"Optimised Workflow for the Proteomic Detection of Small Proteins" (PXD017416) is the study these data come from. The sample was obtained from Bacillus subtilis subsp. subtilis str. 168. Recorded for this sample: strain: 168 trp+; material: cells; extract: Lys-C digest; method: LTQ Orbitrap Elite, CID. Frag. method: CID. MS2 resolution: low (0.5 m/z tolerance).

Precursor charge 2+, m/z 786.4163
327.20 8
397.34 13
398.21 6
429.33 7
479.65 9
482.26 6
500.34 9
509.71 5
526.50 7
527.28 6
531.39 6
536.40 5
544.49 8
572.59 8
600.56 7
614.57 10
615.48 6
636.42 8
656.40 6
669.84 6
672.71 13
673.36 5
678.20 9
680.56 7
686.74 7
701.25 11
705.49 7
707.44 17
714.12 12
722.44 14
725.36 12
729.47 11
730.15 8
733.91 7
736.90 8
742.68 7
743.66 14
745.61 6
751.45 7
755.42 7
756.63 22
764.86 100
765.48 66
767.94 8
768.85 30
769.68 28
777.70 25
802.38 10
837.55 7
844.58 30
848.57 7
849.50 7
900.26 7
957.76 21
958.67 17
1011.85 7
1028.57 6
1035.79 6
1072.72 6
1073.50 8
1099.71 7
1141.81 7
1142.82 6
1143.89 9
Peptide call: (+43.01)-ASNLADIHYIRQK
Match probability: 80%
Other possibilities: another sequence or form 20%
Observed mass: 1570.818 Da
Peak annotations: b_4 = 429.33, y_7++ = 479.65, b_5-H2O = 482.26, b_5 = 500.34, y_4-H2O = 526.50, y_4 = 544.49, y_9++ = 572.59, y_5 = 707.44, y_12++ = 729.47, precursor-H2O++ = 777.70, a_8 = 837.55, y_6 = 844.58, b_8-NH3 = 848.57, y_7 = 957.76, b_9 = 1028.57, y_8 = 1072.72, b_10 = 1141.81, b_10 iso1 = 1142.82, y_9 = 1143.89